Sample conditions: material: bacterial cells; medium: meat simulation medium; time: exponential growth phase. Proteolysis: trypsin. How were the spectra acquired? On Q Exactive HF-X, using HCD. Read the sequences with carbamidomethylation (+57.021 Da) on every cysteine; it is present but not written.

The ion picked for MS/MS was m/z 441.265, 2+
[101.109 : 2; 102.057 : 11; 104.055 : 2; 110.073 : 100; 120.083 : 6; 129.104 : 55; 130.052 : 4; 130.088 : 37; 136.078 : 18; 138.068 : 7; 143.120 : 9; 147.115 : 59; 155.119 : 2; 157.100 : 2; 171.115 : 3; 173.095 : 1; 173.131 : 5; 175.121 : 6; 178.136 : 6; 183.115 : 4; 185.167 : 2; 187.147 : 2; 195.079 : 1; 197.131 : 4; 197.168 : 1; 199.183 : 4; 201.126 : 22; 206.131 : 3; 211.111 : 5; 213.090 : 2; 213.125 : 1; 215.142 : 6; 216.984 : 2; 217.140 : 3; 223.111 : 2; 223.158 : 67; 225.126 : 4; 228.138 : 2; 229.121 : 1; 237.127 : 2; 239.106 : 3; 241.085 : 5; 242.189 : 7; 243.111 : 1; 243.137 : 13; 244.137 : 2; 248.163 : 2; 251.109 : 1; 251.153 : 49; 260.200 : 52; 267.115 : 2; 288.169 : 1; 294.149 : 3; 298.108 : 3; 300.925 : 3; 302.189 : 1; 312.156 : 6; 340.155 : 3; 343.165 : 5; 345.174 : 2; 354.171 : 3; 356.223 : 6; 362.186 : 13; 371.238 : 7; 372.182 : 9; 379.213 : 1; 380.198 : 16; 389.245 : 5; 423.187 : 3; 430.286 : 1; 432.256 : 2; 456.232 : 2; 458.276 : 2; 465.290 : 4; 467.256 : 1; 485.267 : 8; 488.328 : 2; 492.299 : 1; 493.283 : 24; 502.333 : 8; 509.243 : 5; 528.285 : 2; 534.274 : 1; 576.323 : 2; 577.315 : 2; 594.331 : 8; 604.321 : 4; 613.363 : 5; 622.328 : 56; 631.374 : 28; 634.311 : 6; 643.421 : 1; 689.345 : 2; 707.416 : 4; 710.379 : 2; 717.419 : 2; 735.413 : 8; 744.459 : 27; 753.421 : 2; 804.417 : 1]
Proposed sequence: HIELELK (confidence 99%)
Chemical formula: C40H68N10O12
Calculated monoisotopic mass: 880.5018 Da
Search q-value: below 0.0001
From protein: GTPase Obg (obgE, A0A2R7ZZN9)
Species: Carnobacterium divergens
Stretches of unproven order: none
Annotation:
imm K	101.11
imm E	102.06
imm H	110.07
y1-H2O	129.10
y1-NH3	130.09
y1	147.12
int IE-CO	215.14
a2	223.16
int IE-H2O	225.13
y2-H2O	242.19
int IE	243.14
b2	251.15
y2	260.20
int ELE-H2O	354.17
int IEL	356.22
b3-H2O	362.19
y3-H2O	371.24
int ELE	372.18
b3	380.20
y3	389.25
precursor-H2O^2	432.26
a4	465.29
int IELE	485.27
b4	493.28
y4	502.33
a5	594.33
b5-H2O	604.32
y5-H2O	613.36
b5	622.33
y5	631.37
a6	707.42
b6	735.41
y6	744.46